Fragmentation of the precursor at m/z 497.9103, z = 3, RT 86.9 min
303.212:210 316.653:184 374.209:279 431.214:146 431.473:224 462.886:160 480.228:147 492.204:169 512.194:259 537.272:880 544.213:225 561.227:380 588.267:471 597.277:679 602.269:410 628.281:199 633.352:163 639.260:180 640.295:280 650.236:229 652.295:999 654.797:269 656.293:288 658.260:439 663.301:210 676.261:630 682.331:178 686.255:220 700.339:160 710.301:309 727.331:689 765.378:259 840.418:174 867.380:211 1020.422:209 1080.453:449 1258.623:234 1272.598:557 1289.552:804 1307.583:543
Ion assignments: no assignments
Candidates, best first: unidentified
Measured neutral mass: 1490.709 Da

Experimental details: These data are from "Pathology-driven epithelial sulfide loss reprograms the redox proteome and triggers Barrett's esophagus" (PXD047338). Species of origin: Homo sapiens. Experimental condition: material: esophageal biopsy. Proteins were cut into peptides with trypsin. MS used: timsTOF Pro 2.